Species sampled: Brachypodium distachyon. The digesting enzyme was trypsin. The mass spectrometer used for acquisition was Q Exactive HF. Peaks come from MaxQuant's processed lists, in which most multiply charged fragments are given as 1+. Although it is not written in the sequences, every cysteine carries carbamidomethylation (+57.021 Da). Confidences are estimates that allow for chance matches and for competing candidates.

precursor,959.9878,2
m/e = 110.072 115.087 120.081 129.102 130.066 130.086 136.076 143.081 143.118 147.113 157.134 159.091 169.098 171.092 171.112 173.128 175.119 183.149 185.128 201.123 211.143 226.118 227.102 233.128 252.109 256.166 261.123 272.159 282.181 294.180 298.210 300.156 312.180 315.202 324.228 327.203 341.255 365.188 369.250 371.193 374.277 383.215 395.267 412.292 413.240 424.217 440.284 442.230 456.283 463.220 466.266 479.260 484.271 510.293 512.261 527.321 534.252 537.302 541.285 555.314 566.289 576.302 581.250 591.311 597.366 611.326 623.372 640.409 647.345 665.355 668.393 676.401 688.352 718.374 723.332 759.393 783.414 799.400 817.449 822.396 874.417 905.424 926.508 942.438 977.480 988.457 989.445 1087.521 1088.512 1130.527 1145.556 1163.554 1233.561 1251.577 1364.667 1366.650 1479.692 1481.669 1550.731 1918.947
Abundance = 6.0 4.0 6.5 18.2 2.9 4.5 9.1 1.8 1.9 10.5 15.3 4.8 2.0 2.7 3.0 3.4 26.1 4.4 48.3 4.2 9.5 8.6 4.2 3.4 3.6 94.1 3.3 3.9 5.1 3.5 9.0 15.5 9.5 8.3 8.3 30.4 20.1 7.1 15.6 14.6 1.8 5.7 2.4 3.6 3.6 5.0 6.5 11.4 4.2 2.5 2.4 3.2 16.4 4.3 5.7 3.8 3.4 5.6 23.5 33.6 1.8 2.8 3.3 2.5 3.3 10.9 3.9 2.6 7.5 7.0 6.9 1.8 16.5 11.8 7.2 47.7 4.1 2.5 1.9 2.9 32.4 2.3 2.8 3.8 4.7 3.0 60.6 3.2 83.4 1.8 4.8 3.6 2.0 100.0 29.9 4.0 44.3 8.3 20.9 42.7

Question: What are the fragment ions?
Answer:
| m/z | ion |
|---|---|
| 175.119 | y1 |
| 312.180 | y2 |
| 383.215 | y3 |
| 541.285 | y5 |
| 688.352 | y6 |
| 759.393 | y7 |
| 874.417 | y8 |
| 989.445 | y9 |
| 1088.512 | y10 |
| 1251.577 | y11 |
| 1364.667 | y12 |
| 1479.692 | y13 |
| 1550.731 | y14 |
| 185.128 | b2 |
| 256.166 | b3 |
| 369.250 | b4 |
| 440.284 | b5 |
| 555.314 | b6 |
| 668.393 | b7 |
| 1233.561 | y11-H2O |
| 537.302 | b6-H2O |
| 157.134 | a2 |
| 341.255 | a4 |
| 412.292 | a5 |
| 527.321 | a6 |
| 115.087 | internal AA-CO |
| 143.081 | internal AA |
| 300.156 | internal LAD |
| 327.203 | internal AALA |
| 371.193 | internal ALAD |
| 413.240 | internal LADL |
| 463.220 | internal ADLY |
| 110.072 | imm H |
| 120.081 | imm F |
| 136.076 | imm Y |

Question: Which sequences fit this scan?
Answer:
1. LAALADLYVN(deam)DAFGTAHR | 99%

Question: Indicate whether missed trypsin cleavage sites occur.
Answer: It has none.

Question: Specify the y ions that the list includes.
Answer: y1, y2, y3, y5, y6, y7, y8, y9, y10, y11, y12, y13 and y14.

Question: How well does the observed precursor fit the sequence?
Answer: theoretical_mz=959.9865; error=+1.3 ppm.